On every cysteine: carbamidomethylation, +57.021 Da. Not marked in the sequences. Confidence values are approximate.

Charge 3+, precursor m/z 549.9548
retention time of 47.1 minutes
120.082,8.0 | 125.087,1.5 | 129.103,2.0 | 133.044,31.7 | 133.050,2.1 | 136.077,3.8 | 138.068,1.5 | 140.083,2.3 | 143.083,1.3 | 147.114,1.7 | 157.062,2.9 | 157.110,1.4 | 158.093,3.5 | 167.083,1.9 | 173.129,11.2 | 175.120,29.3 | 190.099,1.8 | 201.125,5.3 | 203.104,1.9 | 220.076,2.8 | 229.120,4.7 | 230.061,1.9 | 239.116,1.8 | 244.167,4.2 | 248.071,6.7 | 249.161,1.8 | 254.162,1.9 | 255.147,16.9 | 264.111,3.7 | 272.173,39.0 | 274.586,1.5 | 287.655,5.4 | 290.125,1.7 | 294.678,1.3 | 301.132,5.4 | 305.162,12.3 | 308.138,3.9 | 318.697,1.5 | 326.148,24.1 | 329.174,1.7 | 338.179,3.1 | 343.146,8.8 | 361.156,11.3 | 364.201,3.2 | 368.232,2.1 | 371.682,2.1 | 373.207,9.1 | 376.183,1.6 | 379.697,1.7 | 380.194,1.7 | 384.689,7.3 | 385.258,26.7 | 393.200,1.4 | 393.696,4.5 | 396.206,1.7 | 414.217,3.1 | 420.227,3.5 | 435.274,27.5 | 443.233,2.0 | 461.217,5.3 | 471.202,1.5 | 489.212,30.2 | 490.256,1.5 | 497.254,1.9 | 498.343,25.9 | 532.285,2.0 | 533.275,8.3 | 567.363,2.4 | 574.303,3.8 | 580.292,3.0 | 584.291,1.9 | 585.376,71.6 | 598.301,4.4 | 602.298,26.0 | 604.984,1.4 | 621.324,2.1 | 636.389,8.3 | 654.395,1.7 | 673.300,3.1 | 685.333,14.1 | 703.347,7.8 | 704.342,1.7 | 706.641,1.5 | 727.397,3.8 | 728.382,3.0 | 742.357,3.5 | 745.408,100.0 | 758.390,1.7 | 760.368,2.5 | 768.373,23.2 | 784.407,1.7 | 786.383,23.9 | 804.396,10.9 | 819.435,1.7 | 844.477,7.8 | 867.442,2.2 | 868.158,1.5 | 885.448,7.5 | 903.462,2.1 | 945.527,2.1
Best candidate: STHYITTVCSLIPR
Est. probability: 0.99
Modifications: only the fixed ones
Formula: C72H118N20O22S
Calculated mass: 1646.8450 Da
Bond coverage: 11 of 13
Termini: one end was not made by the enzyme
Order taken from the database: S1-H3
Fragment annotation: 175.120 (y1); 272.173 (y2); 385.258 (y3); 498.343 (y4); 585.376 (y5); 745.408 (y6); 373.207 (y6++); 844.477 (y7); 945.527 (y8); 326.148 (b3); 489.212 (b4); 602.298 (b5); 703.347 (b6); 804.396 (b7); 903.462 (b8); 157.110 (y1-H2O); 158.093 (y1-NH3); 254.162 (y2-H2O); 255.147 (y2-NH3); 368.232 (y3-NH3); 567.363 (y5-H2O); 727.397 (y6-H2O); 728.382 (y6-NH3); 364.201 (y6-H2O++); 308.138 (b3-H2O); 471.202 (b4-H2O); 584.291 (b5-H2O); 685.333 (b6-H2O); 786.383 (b7-H2O); 393.696 (b7-H2O++); 885.448 (b8-H2O); 443.233 (b8-H2O++); 461.217 (a4); 574.303 (a5); 173.129 (internal TV-CO); 201.125 (internal TV); 203.104 (internal TT); 220.076 (internal CS-CO); 230.061 (internal CS-H2O); 239.116 (internal TH); 248.071 (internal CS); 301.132 (internal HY); 343.146 (internal TVC-H2O); 361.156 (internal TVC); 414.217 (internal HYI); 133.044 (immonium C(cam)); 136.077 (immonium Y)

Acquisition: The peptides come from proteins digested with trypsin. Instrument: Orbitrap Exploris 480, HCD.